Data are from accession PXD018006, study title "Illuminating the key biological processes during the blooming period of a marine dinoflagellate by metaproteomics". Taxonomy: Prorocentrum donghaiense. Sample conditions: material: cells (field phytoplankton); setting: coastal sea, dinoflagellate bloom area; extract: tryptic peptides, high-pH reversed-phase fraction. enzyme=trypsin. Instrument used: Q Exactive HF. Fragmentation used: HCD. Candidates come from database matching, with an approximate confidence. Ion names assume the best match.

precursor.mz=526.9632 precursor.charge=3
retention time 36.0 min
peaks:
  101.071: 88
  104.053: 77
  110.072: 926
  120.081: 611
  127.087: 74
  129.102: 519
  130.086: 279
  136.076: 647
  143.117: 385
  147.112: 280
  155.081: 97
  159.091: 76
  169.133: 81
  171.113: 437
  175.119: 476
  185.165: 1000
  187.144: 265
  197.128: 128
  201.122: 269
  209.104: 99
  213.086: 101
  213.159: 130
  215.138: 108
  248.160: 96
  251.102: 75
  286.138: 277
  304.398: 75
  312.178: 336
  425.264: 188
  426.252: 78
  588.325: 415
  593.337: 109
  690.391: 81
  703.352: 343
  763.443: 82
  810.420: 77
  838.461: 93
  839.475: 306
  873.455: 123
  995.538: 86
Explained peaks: {"175.119": "y1", "312.178": "y2", "425.264": "y3", "588.325": "y4", "703.352": "y5", "873.455": "y7", "171.113": "b2", "593.337": "b6", "763.443": "b8", "143.117": "a2", "187.144": "TL-CO internal", "197.128": "TL-H2O internal", "209.104": "AH internal", "215.138": "TL internal", "286.138": "GLD internal", "110.072": "immonium H", "136.076": "immonium Y"}
Candidates:
1) VAAHTLIGLDYLHR, probability 0.99
Mods: none; Calculated monoisotopic mass: 1577.8678 Da; Bonds covered: 9 of 13; Observed mass: 1577.868 Da; Residues the ladder does not order: V1-A2, A3-L6